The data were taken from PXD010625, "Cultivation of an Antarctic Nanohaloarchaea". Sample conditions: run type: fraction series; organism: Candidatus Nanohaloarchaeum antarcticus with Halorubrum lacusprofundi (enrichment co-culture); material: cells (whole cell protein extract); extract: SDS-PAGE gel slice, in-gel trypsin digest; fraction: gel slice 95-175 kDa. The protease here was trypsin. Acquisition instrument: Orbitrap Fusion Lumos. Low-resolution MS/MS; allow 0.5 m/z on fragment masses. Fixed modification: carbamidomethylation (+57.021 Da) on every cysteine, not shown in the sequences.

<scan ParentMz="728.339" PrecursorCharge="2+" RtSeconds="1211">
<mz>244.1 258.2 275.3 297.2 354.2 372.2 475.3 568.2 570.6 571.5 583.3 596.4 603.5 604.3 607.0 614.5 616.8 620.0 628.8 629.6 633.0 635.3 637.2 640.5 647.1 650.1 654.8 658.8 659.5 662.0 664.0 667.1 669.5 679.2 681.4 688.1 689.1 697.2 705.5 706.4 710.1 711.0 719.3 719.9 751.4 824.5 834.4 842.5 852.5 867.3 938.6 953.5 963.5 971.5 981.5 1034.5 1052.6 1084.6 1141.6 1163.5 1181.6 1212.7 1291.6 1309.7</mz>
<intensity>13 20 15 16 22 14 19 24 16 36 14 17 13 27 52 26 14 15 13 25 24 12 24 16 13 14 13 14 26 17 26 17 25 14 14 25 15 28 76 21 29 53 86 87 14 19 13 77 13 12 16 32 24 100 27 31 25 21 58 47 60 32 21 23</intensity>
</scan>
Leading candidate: ENAGIEHTEAEQK
Certainty: high
Modifications: none | Elemental formula: C59H94N18O25 | Calculated monoisotopic mass: 1454.6638 Da | Bonds covered: 11 of 12 | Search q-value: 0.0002 | Order not shown by the fragments: Q12-K13
Labelled peaks: 244.1 (b2), 258.2 (y2-NH3), 275.3 (y2), 297.2 (b3-H2O), 354.2 (b4-H2O), 372.2 (b4), 475.3 (y4), 571.5 (y10++), 596.4 (b6-H2O), 604.3 (y5), 607.0 (y11++), 664.0 (y12++), 705.5 (y6), 706.4 (y6 isotope), 719.3 (parent-H2O++), 751.4 (b7), 824.5 (y7-H2O or a8), 834.4 (b8-H2O), 842.5 (y7), 852.5 (b8), 963.5 (b9-H2O), 971.5 (y8), 981.5 (b9), 1034.5 (b10-H2O), 1052.6 (b10), 1084.6 (y9), 1141.6 (y10), 1163.5 (b11-H2O), 1181.6 (b11), 1212.7 (y11), 1291.6 (b12-H2O), 1309.7 (b12 or y12-NH3)